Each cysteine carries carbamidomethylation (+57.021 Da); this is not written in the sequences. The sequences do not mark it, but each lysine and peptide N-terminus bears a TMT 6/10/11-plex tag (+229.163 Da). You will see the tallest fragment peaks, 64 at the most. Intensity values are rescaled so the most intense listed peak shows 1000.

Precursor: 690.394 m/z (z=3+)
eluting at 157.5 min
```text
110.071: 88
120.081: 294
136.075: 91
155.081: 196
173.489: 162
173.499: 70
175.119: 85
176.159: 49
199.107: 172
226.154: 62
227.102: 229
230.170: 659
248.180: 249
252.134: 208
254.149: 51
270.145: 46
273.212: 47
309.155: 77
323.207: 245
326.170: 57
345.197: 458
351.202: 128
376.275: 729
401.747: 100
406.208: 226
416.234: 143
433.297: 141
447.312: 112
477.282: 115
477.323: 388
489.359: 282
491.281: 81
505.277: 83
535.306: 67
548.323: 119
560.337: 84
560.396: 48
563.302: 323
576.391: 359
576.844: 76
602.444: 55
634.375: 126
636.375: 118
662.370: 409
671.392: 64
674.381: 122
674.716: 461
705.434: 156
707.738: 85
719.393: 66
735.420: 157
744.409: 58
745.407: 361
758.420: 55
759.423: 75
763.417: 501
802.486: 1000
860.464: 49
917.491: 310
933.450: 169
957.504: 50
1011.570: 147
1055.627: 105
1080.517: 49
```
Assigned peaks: y1 (376.275) | y2 (477.323) | y3 (576.391) | y4 (705.434) | y5 (802.486) | y5++ (401.747) | y8 (1055.627) | y9++ (576.844) | b1 (345.197) | b2 (416.234) | b3 (563.302) | b4 (662.370) | b5 (763.417) | b6 (860.464) | b7 (917.491) | b5-H2O (745.407) | a3 (535.306) | a4 (634.375) | a5 (735.420) | int(PG) (155.081) | int(TP) (199.107) | int(PE) (227.102) | int(PGP) (252.134) | int(PGV) (254.149) | int(GPPG) (309.155) | int(VPE) (326.170) | int(PPGV) (351.202) | int(PGPPG) (406.208) | int(PGPPGV) (505.277) | immonium F (120.081) | whole tag (230.170)
Call: N(+0.98)AFVTPGPPGVPEVTK
Estimated confidence: 0.99
Other contenders: -
Modified residues: deamidation on N1
Share of listed intensity explained: 69%
Bond coverage: 13 of 15
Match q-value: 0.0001
Precursor neutral mass: 2068.160 Da
Order taken from the database: P9-V11

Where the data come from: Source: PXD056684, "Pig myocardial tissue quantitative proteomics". The sample was obtained from Sus scrofa domesticus. Sample conditions: strain: Large White; material: myocardial tissue. The digest was prepared with trypsin. Mass spectrometer Orbitrap Fusion, fragmentation HCD.